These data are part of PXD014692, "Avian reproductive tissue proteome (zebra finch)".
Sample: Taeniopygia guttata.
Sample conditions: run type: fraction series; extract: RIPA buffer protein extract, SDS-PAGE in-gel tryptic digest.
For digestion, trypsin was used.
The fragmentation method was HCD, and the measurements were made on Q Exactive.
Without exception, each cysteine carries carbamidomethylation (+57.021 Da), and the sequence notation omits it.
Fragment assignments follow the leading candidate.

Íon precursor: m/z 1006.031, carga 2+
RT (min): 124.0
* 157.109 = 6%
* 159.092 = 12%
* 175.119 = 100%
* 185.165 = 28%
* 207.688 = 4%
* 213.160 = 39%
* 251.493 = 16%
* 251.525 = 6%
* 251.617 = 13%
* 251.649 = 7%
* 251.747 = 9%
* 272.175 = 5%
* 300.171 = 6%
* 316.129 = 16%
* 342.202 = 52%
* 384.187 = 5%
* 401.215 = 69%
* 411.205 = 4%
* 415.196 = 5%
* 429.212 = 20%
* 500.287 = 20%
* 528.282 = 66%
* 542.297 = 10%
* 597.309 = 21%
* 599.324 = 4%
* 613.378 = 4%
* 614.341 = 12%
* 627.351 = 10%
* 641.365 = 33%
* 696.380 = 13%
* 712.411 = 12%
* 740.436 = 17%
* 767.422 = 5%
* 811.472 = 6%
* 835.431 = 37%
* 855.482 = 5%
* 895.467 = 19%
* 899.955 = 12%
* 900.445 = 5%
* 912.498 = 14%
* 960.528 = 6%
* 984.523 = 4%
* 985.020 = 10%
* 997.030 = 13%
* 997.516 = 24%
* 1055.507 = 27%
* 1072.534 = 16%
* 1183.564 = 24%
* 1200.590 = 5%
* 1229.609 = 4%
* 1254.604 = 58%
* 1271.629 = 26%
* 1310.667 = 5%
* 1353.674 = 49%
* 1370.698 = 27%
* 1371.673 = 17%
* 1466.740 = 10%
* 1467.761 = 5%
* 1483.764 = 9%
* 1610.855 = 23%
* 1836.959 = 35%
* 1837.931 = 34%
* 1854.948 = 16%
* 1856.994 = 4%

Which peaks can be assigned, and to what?
157.109 → y1-H2O
159.092 → imm. W
175.119 → y1
185.165 → a2
213.160 → b2
272.175 → internal WI-CO
300.171 → internal WI
316.129 → internal EW
342.202 → b3
384.187 → y3-NH3
401.215 → y3
411.205 → internal EWI-H2O
415.196 → internal VEW
429.212 → internal EWI
500.287 → a4
528.282 → b4
597.309 → y5-NH3
614.341 → y5
641.365 → b5
696.380 → y6-NH3
740.436 → b6
767.422 → y7-NH3
811.472 → b7
835.431 → y15^2
855.482 → y8
895.467 → y9-NH3
899.955 → y16^2
912.498 → y9
997.030 → precursor-H2O^2
997.516 → precursor-NH3^2
1055.507 → y10-NH3
1072.534 → y10
1183.564 → y11-NH3
1200.590 → y11
1254.604 → y12-NH3
1271.629 → y12
1353.674 → y13-NH3
1370.698 → y13
1610.855 → b15
1836.959 → b17

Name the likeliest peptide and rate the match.
LVEWIVAQCGAAVGRPER
Confidence in the match: 99%
Competing matches: n/a

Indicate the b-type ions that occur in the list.
b2, b3, b4, b5, b6, b7, b15 and b17.